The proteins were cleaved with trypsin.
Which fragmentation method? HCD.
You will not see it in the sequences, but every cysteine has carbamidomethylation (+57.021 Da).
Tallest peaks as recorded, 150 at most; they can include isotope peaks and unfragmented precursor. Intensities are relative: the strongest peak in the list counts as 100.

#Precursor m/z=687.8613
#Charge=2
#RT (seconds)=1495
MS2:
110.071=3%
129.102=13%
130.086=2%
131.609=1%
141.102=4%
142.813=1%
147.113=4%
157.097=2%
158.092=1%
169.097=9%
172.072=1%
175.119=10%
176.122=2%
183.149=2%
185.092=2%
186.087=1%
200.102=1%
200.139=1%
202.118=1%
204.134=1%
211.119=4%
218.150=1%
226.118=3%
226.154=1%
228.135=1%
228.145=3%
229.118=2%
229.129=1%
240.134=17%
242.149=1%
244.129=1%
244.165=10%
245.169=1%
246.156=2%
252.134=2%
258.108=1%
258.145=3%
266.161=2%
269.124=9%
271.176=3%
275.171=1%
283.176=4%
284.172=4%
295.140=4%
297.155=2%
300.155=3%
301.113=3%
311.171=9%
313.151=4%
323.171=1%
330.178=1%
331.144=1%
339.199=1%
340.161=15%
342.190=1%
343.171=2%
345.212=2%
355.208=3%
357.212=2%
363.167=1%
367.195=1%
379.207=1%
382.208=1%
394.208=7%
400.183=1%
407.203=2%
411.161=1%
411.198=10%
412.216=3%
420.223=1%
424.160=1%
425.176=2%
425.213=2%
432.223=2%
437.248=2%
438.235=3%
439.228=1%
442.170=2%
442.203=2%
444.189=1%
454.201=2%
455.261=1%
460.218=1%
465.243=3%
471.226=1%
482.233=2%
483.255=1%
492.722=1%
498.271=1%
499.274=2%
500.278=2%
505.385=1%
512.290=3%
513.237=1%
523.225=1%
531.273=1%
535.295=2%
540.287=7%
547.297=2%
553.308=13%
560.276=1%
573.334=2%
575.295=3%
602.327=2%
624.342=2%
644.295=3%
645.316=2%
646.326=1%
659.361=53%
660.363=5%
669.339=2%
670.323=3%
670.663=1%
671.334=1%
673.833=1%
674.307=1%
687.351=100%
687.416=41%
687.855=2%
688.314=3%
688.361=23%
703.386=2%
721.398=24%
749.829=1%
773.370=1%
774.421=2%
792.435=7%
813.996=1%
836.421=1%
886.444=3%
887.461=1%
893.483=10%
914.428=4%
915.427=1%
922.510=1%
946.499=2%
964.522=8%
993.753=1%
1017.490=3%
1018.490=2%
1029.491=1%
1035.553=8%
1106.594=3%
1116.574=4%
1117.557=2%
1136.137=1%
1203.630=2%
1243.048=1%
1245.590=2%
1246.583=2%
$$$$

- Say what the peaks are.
  147.113 (y1+) | 284.172 (y2+) | 355.208 (y3+) | 553.308 (y5+) | 624.342 (y6+) | 721.398 (y7+) | 792.435 (y8+) | 893.483 (y9+) | 964.522 (y10+) | 1035.553 (y11+) | 1106.594 (y12+) | 602.327 (y13++) | 172.072 (b2+) | 269.124 (b3+) | 340.161 (b4+) | 411.198 (b5+) | 482.233 (b6+) | 129.102 (y1-H2O+) | 130.086 (y1-NH3+) | 266.161 (y2-H2O+) | 439.228 (y4-NH3+) | 535.295 (y5-H2O+) | 703.386 (y7-H2O+) | 774.421 (y8-H2O+) | 438.235 (y9-H2O++) | 687.855 (p++) | 226.118 (int(AAT-H2O)) | 240.134 (int(APA)) | 244.129 (int(AAT)) | 311.171 (int(APAA)) | 367.195 (int(PAPT)) | 407.203 (int(PTAH)) | 412.216 (int(PAAAT)) | 483.255 (int(PAAATA)) | 575.295 (int(PAPTAH)) | 110.071 (H immonium)

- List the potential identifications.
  {"(+43.01)-GAPAAATAPAPTAHK": 0.99}

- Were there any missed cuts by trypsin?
  Missed cleavages: none.

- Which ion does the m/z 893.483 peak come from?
  You are looking at y9+ at m/z 893.483, which corresponds to the last 9 residues (TAPAPTAHK), charge 1+.

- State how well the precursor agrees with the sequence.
  The calculated m/z is 687.8599, so the error is +2.1 ppm.

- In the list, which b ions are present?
  b2, b3, b4, b5 and b6.